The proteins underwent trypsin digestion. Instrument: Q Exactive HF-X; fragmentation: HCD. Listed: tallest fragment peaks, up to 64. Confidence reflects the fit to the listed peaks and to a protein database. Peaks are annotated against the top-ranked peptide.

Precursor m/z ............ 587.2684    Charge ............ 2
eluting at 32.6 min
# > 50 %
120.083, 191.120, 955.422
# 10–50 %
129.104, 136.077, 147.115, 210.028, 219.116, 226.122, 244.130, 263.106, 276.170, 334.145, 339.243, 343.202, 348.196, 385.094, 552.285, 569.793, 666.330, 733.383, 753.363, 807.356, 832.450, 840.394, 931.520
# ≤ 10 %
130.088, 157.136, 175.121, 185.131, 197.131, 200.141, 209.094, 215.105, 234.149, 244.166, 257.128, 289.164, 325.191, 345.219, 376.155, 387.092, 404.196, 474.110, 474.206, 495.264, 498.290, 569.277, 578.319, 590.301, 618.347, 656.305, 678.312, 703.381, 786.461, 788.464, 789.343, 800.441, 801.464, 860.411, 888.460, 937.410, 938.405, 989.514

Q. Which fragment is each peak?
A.
| m/z | ion |
|---|---|
| 120.083 | immonium F |
| 129.104 | y1-H2O+ |
| 130.088 | y1-NH3+ |
| 147.115 | y1+ |
| 191.120 | a2+ |
| 219.116 | b2+ |
| 234.149 | y2+ |
| 263.106 | FD internal |
| 334.145 | b3+ |
| 348.196 | y3+ |
| 495.264 | y4+ |
| 552.285 | y5+ |
| 666.330 | y6+ |
| 753.363 | y7+ |
| 840.394 | y8+ |
| 937.410 | y9-H2O+ |
| 938.405 | y9-NH3+ |
| 955.422 | y9+ |

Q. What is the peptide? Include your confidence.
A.
1) AFDSSNGFNSK 99%
Probably co-isolated: DKVVDATEAVK (2+, m/z 587.83): b3+ 343.202, y7+ 733.383, y8+ 832.450, y9+ 931.520